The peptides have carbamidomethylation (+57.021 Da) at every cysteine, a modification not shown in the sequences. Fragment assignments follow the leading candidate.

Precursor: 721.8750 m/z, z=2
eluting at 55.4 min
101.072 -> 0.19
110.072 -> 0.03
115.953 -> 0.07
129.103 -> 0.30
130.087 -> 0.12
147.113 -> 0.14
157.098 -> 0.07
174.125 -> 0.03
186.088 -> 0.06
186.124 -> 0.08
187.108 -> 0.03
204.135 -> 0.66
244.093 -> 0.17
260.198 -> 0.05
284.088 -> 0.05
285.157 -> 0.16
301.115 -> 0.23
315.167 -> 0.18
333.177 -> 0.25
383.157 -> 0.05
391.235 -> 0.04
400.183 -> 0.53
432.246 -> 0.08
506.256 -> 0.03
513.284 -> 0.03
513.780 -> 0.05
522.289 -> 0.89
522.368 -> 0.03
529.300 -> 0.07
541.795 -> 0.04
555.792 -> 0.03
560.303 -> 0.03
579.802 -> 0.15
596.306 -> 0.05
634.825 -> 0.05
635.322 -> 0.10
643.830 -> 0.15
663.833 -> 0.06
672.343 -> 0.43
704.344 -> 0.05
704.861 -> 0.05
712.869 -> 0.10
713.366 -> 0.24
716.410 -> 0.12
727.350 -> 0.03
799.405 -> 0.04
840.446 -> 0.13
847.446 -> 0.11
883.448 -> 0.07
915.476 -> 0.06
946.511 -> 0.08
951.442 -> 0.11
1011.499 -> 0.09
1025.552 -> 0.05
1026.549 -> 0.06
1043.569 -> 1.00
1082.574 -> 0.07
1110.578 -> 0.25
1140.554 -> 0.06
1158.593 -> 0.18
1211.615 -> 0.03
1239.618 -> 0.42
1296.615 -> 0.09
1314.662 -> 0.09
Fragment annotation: [(147.113, "y1 +K"), (204.135, "y2 +G"), (333.177, "y3 +E"), (432.246, "y4 +V"), (560.303, "y5 +Q"), (716.410, "y6 +R"), (847.446, "y7 +M"), (946.511, "y8 +V"), (1043.569, "y9 +P"), (522.289, "y9++"), (1158.593, "y10 +D"), (579.802, "y10++"), (643.830, "y11++ +Q"), (672.343, "y12++ +G"), (157.098, "b2 +VG"), (285.157, "b3 +Q"), (400.183, "b4 +D"), (596.306, "b6 +PV"), (727.350, "b7 +M"), (883.448, "b8 +R"), (1011.499, "b9 +Q"), (506.256, "b9++"), (1110.578, "b10 +V"), (555.792, "b10++"), (1239.618, "b11 +E"), (130.087, "y1-NH3"), (186.124, "y2-H2O"), (187.108, "y2-NH3"), (315.167, "y3-H2O"), (1025.552, "y9-H2O"), (1026.549, "y9-NH3"), (513.284, "y9-H2O++"), (513.780, "y9-NH3++"), (634.825, "y11-H2O++"), (635.322, "y11-NH3++"), (663.833, "y12-NH3++"), (383.157, "b4-NH3"), (129.103, "a2"), (1082.574, "a10"), (1211.615, "a11"), (712.869, "prec-H2O++"), (713.366, "prec-NH3++"), (186.088, "int GQ"), (244.093, "int QD"), (301.115, "int GQD"), (101.072, "Q immonium")]
Call: VGQDPVMRQVEGK (prob. 99%)
Mass error: +0.5 ppm | Explained intensity: 88% | Cleavages seen: 12 of 12 | Organism: Mus musculus | Order not shown by the fragments: none

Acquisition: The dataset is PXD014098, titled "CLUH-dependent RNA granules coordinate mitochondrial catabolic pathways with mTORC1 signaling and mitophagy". In terms of species, the sample is from Mus musculus. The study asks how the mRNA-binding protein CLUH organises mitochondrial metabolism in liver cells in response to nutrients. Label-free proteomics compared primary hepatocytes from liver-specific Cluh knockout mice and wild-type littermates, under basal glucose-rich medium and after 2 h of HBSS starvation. Proteins were cut into peptides with trypsin. Acquired on Q Exactive with HCD.